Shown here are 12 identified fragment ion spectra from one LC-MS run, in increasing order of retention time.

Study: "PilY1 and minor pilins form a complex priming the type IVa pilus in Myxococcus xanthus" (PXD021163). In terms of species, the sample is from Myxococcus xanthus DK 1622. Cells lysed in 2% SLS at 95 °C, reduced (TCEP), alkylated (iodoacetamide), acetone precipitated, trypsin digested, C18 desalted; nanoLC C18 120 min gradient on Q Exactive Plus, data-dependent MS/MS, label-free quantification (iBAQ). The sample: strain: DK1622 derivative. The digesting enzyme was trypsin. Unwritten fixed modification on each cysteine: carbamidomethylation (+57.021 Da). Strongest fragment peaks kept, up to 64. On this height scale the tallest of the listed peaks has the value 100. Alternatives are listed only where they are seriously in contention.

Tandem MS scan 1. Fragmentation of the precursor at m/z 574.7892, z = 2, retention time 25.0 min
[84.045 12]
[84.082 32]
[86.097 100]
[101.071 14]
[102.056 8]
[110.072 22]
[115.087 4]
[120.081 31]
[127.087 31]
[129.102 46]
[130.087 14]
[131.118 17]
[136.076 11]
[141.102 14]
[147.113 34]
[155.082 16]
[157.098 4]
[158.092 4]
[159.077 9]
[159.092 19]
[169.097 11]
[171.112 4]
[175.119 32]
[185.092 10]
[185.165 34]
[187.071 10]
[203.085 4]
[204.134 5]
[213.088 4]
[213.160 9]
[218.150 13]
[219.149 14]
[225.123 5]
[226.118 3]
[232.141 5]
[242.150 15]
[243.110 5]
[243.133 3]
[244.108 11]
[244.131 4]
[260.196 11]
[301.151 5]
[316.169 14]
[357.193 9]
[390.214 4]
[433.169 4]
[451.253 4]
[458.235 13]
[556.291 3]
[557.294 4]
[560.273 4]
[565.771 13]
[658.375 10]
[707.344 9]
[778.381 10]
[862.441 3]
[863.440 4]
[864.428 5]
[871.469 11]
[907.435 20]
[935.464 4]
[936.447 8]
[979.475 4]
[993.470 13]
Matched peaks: 175.12 y(1) +R | 232.14 y(2) +G | 560.27 y(5) +EAQ | 707.34 y(6) +F | 778.38 y(7) +A | 907.44 y(8) +E | 242.15 b(2) +LQ | 158.09 y(1)-NH3 | 225.12 b(2)-NH3 | 84.05 Imm-E-H2O | 86.10 Imm-L/I | 101.07 Imm-Q | 102.06 Imm-E | 120.08 Imm-F
Candidates:
1. LQEAFEAQGR - almost certain, 99%
Mods: none
Protein: Methyl accepting chemotaxis protein (MXAN_3668, Q1D668)
Protein's organism: Myxococcus xanthus

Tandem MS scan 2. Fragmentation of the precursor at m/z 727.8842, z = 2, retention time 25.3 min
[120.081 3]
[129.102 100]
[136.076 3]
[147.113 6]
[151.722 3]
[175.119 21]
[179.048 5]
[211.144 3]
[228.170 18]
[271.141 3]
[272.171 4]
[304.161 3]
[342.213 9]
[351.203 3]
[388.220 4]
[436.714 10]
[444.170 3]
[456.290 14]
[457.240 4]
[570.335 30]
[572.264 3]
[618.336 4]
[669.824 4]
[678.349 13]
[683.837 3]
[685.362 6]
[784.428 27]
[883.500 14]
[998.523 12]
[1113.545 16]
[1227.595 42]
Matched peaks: 175.12 y(1) +R | 456.29 y(4) +PAI | 570.34 y(5) +N | 685.36 y(6) +D | 784.43 y(7) +V | 883.50 y(8) +V | 998.52 y(9) +D | 1113.55 y(10) +D | 1227.60 y(11) +N | 678.35 y(12)++ +K | 228.17 b(2) +VK | 342.21 b(3) +N | 457.24 b(4) +D | 572.26 b(5) +D | 211.14 b(2)-NH3 | 444.17 int NDDV
Candidates:
1. VKNDDVVDNPAIR - almost certain, 99%
Mods: none
Protein: Uncharacterized protein (MXAN_5391, Q1D1D5)
Protein's organism: Myxococcus xanthus

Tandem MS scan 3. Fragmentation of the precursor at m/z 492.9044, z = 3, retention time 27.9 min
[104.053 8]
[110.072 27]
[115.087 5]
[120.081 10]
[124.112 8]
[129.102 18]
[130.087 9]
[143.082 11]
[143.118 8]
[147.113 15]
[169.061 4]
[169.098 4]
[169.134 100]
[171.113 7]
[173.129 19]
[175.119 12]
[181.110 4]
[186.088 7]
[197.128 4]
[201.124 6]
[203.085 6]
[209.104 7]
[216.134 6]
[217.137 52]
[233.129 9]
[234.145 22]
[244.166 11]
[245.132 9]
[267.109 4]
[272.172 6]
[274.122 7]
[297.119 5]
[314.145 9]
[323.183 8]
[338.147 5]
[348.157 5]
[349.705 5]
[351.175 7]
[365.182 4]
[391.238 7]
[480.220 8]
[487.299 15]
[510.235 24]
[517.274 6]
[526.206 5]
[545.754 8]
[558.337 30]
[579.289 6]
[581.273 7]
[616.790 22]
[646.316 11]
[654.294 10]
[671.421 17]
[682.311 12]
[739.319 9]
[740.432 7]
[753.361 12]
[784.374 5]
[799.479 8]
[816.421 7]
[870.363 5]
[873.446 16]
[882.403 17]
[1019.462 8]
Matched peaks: 147.11 y(1) +K | 234.15 y(2) +S | 654.29 y(5) +CPY | 753.36 y(6) +V | 882.40 y(7) +E | 1019.46 y(8) +H | 510.24 y(8)++ | 545.75 y(9)++ +A | 581.27 y(10)++ +A | 616.79 y(11)++ +A | 682.31 y(12)++ +M | 245.13 b(2) +LM | 129.10 y(1)-H2O | 130.09 y(1)-NH3 | 216.13 y(2)-H2O | 217.14 a(2) | 274.12 int MAA | 338.15 int AHE | 348.16 int PYS | 351.18 int AAAH | 526.21 int HEVC | 104.05 Imm-M | 110.07 Imm-H
Candidates:
1. LMAAAHEVCPYSK - almost certain, 99%
Mods: only the fixed ones
Protein: Organic hydroperoxide resistance protein (ohr, Q1DEK0)
Protein's organism: Myxococcus xanthus

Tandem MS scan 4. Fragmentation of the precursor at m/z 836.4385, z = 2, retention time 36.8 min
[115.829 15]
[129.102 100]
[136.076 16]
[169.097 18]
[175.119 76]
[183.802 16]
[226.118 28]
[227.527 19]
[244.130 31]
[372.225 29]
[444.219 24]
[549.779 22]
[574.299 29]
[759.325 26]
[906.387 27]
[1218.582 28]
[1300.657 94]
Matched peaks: 175.12 y(1) +R | 444.22 y(4) +PGD | 759.33 y(7) +EGE | 906.39 y(8) +F | 1300.66 y(12) | 244.13 b(2) +KD | 372.23 b(3) +K | 226.12 b(2)-H2O | 169.10 int PA
Candidates:
1. KDKPAILFEGEPGDR - highly likely, 90%
Mods: none
Protein: Acetyl-coenzyme A synthetase (acsA, Q1D984)
Protein's organism: Myxococcus xanthus

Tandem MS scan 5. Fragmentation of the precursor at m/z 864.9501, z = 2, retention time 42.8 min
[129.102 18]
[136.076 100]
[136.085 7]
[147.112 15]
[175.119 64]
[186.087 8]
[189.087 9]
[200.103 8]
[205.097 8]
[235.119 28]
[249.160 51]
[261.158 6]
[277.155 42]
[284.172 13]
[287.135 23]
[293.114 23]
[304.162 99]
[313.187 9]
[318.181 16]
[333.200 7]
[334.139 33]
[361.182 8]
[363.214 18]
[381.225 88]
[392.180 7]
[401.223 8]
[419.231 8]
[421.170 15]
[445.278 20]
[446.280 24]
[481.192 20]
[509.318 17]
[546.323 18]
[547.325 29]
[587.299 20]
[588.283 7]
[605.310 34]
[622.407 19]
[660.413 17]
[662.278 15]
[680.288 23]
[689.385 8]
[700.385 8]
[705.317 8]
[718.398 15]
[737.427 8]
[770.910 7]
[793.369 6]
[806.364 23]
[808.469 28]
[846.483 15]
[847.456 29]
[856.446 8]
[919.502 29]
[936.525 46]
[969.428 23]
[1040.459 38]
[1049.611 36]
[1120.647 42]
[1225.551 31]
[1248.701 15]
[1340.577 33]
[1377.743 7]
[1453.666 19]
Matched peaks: 147.11 y(1) +K | 284.17 y(2) +H | 381.23 y(3) +P | 509.32 y(4) +K | 622.41 y(5) +L | 737.43 y(6) +D | 808.47 y(7) +A | 936.53 y(8) +Q | 1049.61 y(9) +I | 1120.65 y(10) +A | 1248.70 y(11) +Q | 1377.74 y(12) +E | 770.91 y(13)++ +Y | 189.09 b(2) +TS | 481.19 b(4) +YE | 680.29 b(6) +QA | 793.37 b(7) +I | 129.10 y(1)-H2O | 363.21 y(3)-H2O | 919.50 y(8)-NH3 | 334.14 b(3)-H2O | 662.28 b(6)-H2O | 313.19 int QAI | 421.17 int YEQ | 136.08 Imm-Y
Candidates:
1. TSYEQAIQADLKPHK - almost certain, 99%
Mods: none
Protein: Homogentisate 1,2-dioxygenase (hmgA, Q1D8L9)
Protein's organism: Myxococcus xanthus
Further peaks fit a co-eluting peptide: IYLDGQAYTTQDADR [z=2] - 175.12 y(1) | 277.16 b(2) | 361.18 y(3) | 705.32 y(6) | 806.36 y(7) | 969.43 y(8) | 1040.46 y(9) | 1225.55 y(11) | 1340.58 y(12)

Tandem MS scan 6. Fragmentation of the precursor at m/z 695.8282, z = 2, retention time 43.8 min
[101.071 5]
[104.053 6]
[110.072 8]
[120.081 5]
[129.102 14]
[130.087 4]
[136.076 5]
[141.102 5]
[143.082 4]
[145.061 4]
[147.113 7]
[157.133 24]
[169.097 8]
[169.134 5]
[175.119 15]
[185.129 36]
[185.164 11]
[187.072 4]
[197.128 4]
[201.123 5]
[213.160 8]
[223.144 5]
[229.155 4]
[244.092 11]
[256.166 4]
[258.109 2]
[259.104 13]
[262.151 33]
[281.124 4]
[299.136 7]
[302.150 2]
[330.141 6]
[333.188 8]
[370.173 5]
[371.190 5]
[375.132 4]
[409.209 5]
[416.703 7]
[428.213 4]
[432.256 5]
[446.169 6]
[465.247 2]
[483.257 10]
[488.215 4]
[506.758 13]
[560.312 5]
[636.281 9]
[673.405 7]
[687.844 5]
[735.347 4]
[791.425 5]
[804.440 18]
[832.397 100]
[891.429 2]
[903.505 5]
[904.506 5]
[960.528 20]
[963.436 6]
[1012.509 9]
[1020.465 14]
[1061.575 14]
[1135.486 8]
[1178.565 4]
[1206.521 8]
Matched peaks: 175.12 y(1) +R | 262.15 y(2) +S | 636.28 y(5) +CVD | 735.35 y(6) +V | 832.40 y(7) +P | 416.70 y(7)++ | 963.44 y(8) +M | 1020.47 y(9) +G | 1135.49 y(10) +D | 1206.52 y(11) +A | 185.13 b(2) +LA | 256.17 b(3) +A | 371.19 b(4) +D | 428.21 b(5) +G | 157.13 a(2) | 143.08 int AA | 169.13 int PV-CO | 187.07 int AD | 197.13 int PV | 244.09 int ADG | 258.11 int AAD | 375.13 int CVD | 104.05 Imm-M
Candidates:
1. LAADGMPVCVDSR - almost certain, 99%
Mods: only the fixed ones
Protein: D-beta-D-heptose 7-phosphate kinase (MXAN_4710, Q1D3A1)
Protein's organism: Myxococcus xanthus

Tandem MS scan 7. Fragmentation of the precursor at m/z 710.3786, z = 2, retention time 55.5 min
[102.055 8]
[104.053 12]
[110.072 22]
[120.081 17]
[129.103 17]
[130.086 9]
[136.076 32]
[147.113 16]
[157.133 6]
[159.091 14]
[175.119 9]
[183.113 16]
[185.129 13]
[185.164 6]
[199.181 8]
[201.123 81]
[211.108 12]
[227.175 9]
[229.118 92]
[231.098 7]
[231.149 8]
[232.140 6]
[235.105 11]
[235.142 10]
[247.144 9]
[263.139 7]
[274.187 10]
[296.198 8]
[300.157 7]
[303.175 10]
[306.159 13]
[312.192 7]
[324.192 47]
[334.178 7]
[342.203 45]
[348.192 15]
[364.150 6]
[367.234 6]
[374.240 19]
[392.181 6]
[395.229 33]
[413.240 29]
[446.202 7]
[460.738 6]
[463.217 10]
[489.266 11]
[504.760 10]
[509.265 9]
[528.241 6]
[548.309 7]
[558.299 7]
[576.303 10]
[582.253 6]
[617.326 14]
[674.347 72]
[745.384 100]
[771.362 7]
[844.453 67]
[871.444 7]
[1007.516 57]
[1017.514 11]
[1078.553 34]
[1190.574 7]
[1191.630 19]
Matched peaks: 147.11 y(1) +K | 374.24 y(3) +NL | 489.27 y(4) +D | 617.33 y(6) +GA | 674.35 y(7) +G | 745.38 y(8) +A | 844.45 y(9) +V | 1007.52 y(10) +Y | 1078.55 y(11) +A | 1191.63 y(12) +L | 229.12 b(2) +EV | 342.20 b(3) +L | 413.24 b(4) +A | 576.30 b(5) +Y | 129.10 y(1)-H2O | 130.09 y(1)-NH3 | 211.11 b(2)-H2O | 324.19 b(3)-H2O | 395.23 b(4)-H2O | 102.06 a(1) | 201.12 a(2) | 548.31 a(5) | 157.13 int LA-CO | 185.13 int LA | 235.11 int AY | 235.14 int YV-CO | 263.14 int YV | 334.18 int AYV | 348.19 int LAY | 136.08 Imm-Y
Candidates:
1. EVLAYVAGGADNLK - almost certain, 99%
Mods: none
Protein: FruA protein (fruA, Q1D7Q3)
Protein's organism: Myxococcus xanthus

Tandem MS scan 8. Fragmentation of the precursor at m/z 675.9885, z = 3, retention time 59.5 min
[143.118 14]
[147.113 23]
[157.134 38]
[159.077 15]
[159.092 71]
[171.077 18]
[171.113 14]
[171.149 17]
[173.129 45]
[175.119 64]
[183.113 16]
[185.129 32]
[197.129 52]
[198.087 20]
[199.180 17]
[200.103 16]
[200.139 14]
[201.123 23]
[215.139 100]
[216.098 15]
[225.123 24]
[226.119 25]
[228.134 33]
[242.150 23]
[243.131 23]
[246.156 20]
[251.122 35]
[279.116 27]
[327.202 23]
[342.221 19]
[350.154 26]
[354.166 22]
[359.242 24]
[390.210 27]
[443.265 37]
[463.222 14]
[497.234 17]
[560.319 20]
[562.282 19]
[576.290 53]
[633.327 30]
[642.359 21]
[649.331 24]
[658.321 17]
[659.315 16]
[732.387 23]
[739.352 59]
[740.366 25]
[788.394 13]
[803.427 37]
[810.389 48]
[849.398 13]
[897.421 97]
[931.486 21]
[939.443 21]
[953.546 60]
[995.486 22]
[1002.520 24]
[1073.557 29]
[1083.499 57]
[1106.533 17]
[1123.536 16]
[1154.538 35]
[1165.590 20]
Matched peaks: 175.12 y(1) +R | 390.21 y(3) +NT | 576.29 y(4) +W | 739.35 y(5) +Y | 810.39 y(6) +A | 897.42 y(7) +S | 1083.50 y(8) +W | 1154.54 y(9) +A | 216.10 b(2) +QS | 198.09 b(2)-H2O | 497.23 b(5)-NH3 | 463.22 b(9)-H2O++ | 159.09 Imm-W
Candidates:
1. QSLNADDKAWSAYWNTR - almost certain, 99%
Mods: none
Protein: Maleylacetoacetate isomerase (maiA, Q1CYQ1)
Protein's organism: Myxococcus xanthus
Further peaks fit a co-eluting peptide: MFAAQAVLDTER [z=2] - 279.12 b(2) | 350.15 b(3) | 732.39 y(6) | 803.43 y(7) | 931.49 y(8) | 1002.52 y(9) | 1073.56 y(10)

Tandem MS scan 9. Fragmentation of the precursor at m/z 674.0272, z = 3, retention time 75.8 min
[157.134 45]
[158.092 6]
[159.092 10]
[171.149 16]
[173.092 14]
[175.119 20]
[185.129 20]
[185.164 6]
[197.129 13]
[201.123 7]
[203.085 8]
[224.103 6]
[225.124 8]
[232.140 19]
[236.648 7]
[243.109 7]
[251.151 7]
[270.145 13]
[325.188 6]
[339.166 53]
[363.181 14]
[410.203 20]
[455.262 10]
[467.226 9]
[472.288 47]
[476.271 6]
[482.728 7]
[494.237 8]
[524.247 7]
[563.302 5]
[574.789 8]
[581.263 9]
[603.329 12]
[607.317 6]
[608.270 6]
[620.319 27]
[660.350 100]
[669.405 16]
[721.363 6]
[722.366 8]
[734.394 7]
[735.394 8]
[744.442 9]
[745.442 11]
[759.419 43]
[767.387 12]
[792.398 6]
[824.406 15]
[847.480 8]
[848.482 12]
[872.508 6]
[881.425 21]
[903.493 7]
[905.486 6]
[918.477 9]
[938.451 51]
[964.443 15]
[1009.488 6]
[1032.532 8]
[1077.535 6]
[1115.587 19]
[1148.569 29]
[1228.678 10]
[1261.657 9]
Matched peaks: 175.12 y(1) +R | 472.29 y(4) +PTV | 236.65 y(4)++ | 603.33 y(5) +M | 660.35 y(6) +G | 759.42 y(7) +V | 872.51 y(8) +I | 1115.59 y(11) +GAD | 1228.68 y(12) +L | 918.48 y(17)++ | 185.13 b(2) +AL | 792.40 b(7) | 905.49 b(8) +L | 1148.57 b(11) +GAD | 574.79 b(11)++ | 1261.66 b(12) +I | 158.09 y(1)-NH3 | 455.26 y(4)-NH3 | 410.20 b(4)-NH3 | 524.25 b(5)-H2O | 157.13 a(2) | 201.12 int TV | 243.11 int NQ | 251.15 int LH | 494.24 int QDLH
Candidates:
1. ALNQDLHLGADIVGMPTVR - almost certain, 99%
Mods: none
Protein: Pantothenate synthetase (panC, Q1DAN8)
Protein's organism: Myxococcus xanthus

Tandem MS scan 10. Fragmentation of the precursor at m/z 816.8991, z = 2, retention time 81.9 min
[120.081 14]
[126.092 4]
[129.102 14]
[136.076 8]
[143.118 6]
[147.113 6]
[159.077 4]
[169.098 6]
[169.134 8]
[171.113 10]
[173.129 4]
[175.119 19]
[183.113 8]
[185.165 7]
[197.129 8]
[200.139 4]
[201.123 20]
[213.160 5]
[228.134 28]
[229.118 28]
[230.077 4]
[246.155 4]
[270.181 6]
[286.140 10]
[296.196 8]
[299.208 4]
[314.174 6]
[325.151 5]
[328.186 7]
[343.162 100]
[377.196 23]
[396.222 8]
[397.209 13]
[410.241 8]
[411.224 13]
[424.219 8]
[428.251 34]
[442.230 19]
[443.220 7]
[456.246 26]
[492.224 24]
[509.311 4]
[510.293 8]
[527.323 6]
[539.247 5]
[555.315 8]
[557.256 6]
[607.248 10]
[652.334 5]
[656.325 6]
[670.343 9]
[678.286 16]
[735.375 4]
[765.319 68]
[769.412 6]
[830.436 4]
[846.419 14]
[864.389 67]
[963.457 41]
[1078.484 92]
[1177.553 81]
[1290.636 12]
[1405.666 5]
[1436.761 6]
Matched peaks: 175.12 y(1) +R | 246.16 y(2) +A | 377.20 y(3) +M | 492.22 y(4) +D | 607.25 y(5) +D | 678.29 y(6) +A | 765.32 y(7) +S | 864.39 y(8) +V | 963.46 y(9) +V | 1078.48 y(10) +D | 1177.55 y(11) +V | 1290.64 y(12) +I | 1405.67 y(13) +D | 228.13 b(3) +GGL | 343.16 b(4) +D | 456.25 b(5) +I | 555.32 b(6) +V | 670.34 b(7) +D | 769.41 b(8) +V | 325.15 b(4)-H2O | 652.33 b(7)-H2O | 200.14 a(3) | 428.25 a(5) | 527.32 a(6) | 143.12 int GL-CO | 159.08 int SA | 171.11 int GL | 185.17 int IV-CO | 201.12 int LD-CO | 213.16 int IV | 229.12 int LD | 286.14 int GLD | 328.19 int DIV
Candidates:
1. GGLDIVDVVSADDMAR - almost certain, 99%
Mods: none
Protein: Coenzyme A biosynthesis bifunctional protein CoaBC (coaBC, Q1D455)
Protein's organism: Myxococcus xanthus

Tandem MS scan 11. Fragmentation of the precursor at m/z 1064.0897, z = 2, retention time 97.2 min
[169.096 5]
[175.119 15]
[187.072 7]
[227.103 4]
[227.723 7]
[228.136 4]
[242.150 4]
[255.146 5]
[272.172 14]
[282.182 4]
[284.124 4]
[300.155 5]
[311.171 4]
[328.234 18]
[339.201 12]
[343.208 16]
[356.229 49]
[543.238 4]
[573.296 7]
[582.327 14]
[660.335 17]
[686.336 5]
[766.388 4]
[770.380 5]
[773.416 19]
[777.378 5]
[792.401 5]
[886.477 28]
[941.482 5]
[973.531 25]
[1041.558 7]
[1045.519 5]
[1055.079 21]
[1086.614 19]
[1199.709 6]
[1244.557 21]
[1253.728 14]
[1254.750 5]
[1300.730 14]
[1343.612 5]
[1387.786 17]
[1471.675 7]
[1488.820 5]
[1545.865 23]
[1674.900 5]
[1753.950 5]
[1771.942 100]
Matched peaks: 175.12 y(1) +R | 272.17 y(2) +P | 343.21 y(3) +A | 573.30 y(5) +TE | 660.34 y(6) +S | 773.42 y(7) +L | 973.53 y(9) +SL | 1086.61 y(10) +L | 1199.71 y(11) +L | 1387.79 y(13) +ST | 1488.82 y(14) +T | 1545.87 y(15) +G | 1674.90 y(16) +E | 1771.94 y(17) +P | 886.48 y(17)++ | 356.23 b(4) | 582.33 b(6) +PE | 1041.56 b(11) | 255.15 y(2)-NH3 | 1753.95 y(17)-H2O | 169.10 b(2)-NH3 | 339.20 b(4)-NH3 | 328.23 a(4) | 1055.08 p-H2O++ | 187.07 int EG | 227.10 int PE | 228.14 int GGL | 284.12 int PEG
Candidates:
1. KGGLPEGTSTLLSLLSTEAPR - almost certain, 99%
Mods: none
Protein: RNA-directed DNA polymerase (MXAN_0140, Q1DG00)
Protein's organism: Myxococcus xanthus

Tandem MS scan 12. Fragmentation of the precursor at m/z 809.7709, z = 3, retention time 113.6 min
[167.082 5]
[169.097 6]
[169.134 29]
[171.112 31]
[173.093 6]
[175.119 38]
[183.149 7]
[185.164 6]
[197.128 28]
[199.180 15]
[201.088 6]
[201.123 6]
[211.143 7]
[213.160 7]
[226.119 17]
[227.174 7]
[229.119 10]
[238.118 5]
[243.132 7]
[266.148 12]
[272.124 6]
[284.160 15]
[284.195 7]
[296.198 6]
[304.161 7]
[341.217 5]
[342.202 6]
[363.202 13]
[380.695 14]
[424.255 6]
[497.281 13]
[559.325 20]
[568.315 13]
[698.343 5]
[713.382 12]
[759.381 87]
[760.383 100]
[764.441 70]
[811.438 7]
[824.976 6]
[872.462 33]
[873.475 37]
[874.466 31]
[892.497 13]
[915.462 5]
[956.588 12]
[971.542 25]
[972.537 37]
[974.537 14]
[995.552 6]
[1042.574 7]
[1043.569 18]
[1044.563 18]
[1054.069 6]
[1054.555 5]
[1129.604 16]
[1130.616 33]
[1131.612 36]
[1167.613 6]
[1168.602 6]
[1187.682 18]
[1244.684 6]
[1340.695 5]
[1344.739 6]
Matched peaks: 175.12 y(1) +R | 304.16 y(2) +E | 759.38 y(6) | 872.46 y(7) +L | 971.54 y(8) +V | 1042.57 y(9) +A | 1129.60 y(10) +S | 171.11 b(2) +GI | 284.20 b(3) +I | 713.38 b(7) | 342.20 int IID
Candidates:
1. GIIDTNVTGAAATLSAVLPQMVER - highly likely, 90%
Mods: none
Protein: Uncharacterized oxidoreductase MXAN_5909 (MXAN_5909, P25970)
Protein's organism: Myxococcus xanthus